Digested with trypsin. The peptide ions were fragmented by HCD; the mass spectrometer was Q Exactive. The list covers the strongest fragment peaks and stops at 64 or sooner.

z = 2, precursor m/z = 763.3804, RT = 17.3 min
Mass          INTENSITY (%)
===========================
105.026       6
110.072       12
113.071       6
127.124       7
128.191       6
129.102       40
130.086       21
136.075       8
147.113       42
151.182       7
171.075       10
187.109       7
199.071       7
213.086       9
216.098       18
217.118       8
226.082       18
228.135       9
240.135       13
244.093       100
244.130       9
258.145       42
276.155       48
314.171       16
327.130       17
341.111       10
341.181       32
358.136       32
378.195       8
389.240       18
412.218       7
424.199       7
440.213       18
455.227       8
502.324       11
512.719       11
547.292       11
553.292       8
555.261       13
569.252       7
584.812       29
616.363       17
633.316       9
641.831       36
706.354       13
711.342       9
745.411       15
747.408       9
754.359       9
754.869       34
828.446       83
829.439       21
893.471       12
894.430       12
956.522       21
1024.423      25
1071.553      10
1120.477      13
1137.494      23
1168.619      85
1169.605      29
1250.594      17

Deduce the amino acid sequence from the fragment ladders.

The uncharged mass of the precursor at m/z 763.3804 (2+) is 1524.746 Da.

Series: y; read from: C-terminus; start: water plus a proton (19.018):
y1 147.113: +128.095 = K
y2 276.155: +129.042 = E
y3 389.240: +113.085 = L/I
y4 502.324: +113.084 = L/I
y5 616.363: +114.039 = N
y7 828.446: +212.083 = a gap that may be D + P (this step gives no order)
y8 956.522: +128.076 = K
y9 1071.553: +115.031 = D
y10 1168.619: +97.066 = P
Delta (MH+ - last y): 357.13 = an unread stretch

Take a proton (1.007) as the start and read the b series from the N-terminus:
b2 244.093: +243.086 = a gap that may be D + Q, or E + N, or G + W (this step gives no order)
b3 358.136: +114.043 = N
b? 1024.423: +666.287 = an unread stretch
b? 1250.594: +226.171 = a gap consistent with L/I + L/I
Between the last b ion and the whole peptide (MH+ - H2O): 257.15 = a gap that may be E + K, or R + T (this step gives no order)

That gives [243.086]NPDK[212.083]NLLEK; these steps do not settle the rest. L stands for leucine or isoleucine, which have the same mass.

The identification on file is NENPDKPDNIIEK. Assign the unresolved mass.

NE accounts for the 243.086 gap (calc. 243.086).
PD accounts for the 212.083 gap (calc. 212.080).
Calculated mass 1524.742 Da; observed 1524.746 Da.

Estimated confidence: very high
Labelled peaks:
b2	244.09
y10	1168.62
y7	828.45
y2	276.16
y1	147.11
y2-H2O	258.15
y1-H2O	129.10
y11++	641.83
parent-NH3++	754.87
b3	358.14
internal-PDK	341.18
y10++	584.81
b9	1024.42
y8	956.52
y1-NH3	130.09
y3	389.24
b2-H2O	226.08
a2	216.10
internal-PDNI	440.21
y5	616.36
internal-NPD	327.13
b11	1250.59
b10-NH3	1120.48
y12++	706.35
b9++	512.72
y4	502.32
b3-NH3	341.11
y9	1071.55
y11-NH3++	633.32
internal-DK	244.13
parent-H2O++	754.36
internal-NI	228.14
internal-PD	213.09
internal-PDNII	553.29
internal-NPDK	455.23
b10++	569.25